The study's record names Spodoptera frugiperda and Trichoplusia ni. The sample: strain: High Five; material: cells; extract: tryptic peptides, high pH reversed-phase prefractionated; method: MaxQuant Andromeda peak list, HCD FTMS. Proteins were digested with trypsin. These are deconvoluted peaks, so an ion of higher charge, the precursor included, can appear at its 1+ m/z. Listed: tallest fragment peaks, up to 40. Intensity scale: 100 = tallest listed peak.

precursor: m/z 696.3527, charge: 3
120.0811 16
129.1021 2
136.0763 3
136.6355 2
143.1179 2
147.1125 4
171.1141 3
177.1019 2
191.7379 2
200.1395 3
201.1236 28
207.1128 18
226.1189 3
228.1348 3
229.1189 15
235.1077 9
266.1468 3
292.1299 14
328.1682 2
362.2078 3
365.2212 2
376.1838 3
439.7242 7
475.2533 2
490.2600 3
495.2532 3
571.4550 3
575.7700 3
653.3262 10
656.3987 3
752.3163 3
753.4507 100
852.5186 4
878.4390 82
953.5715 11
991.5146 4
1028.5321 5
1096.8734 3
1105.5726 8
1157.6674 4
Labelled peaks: 147.1125: y(1) +K; 362.2078: y(3) +SQ; 490.2600: y(4) +Q; 653.3262: y(5) +Y; 878.4390: y(7) +PQ; 439.7242: y(7)++; 991.5146: y(8) +L; 1105.5726: y(9) +N; 229.1189: b(2) +DI; 376.1838: b(3) +F; 129.1021: y(1)-H2O; 752.3163: b(7)-H2O; 201.1236: a(2); 200.1395: internal LN-CO; 226.1189: internal PQ; 228.1348: internal LN; 292.1299: internal QY; 120.0811: immonium F; 136.0763: immonium Y
Proposed peptide: DIFYSGSVLNLPQYQSQK
Probability correct: 0.99
Also possible: none in contention
PTMs: none
Molecular formula: C95H143N23O30
Theoretical neutral mass: 2086.0371 Da
Precursor error: -0.4 ppm
Intensity explained: 54%
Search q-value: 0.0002
Neutral mass: 2086.036 Da
Order not shown by the fragments: D1-I2, Y4-L9, P12-Q13, S16-Q17